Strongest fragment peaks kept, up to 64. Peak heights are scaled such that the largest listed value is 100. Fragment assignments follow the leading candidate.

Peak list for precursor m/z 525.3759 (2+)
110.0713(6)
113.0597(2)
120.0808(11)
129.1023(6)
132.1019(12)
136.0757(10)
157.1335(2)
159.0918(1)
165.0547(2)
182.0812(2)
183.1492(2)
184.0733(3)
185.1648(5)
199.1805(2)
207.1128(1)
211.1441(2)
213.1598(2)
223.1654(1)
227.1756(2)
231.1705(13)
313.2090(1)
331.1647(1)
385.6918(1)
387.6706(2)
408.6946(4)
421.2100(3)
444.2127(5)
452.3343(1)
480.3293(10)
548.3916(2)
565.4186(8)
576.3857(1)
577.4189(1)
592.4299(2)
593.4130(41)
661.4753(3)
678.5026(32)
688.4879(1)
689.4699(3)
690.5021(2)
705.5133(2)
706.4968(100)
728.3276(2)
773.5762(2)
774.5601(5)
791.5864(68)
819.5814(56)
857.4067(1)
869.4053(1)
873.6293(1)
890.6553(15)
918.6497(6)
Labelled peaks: 132.10 = y1 | 183.15 = a2 | 199.18 = internal LL-CO | 211.14 = b2 | 213.16 = y2-H2O | 227.18 = internal LL | 231.17 = y2 | 452.33 = a4 | 480.33 = b4 | 565.42 = a5 | 576.39 = b5-NH3 | 593.41 = b5 | 678.50 = a6 | 688.49 = b6-H2O | 689.47 = b6-NH3 | 706.50 = b6 | 791.59 = a7 | 819.58 = b7 | 890.66 = a8 | 918.65 = b8
Best hit: LPRLLLLVL
Probability correct: 0.80
Alternatives: RPLLILIVL [0.10]
Neutral mass: 1048.737 Da

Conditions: Species: Homo sapiens. Experimental condition: material: lung tumor tissue; clinical group: non-small cell lung carcinoma; extract: MHC class I immunoprecipitation (W6/32), eluted peptides. Protease treatment was omitted before the peptides were measured. The measurements were made on orbitrap.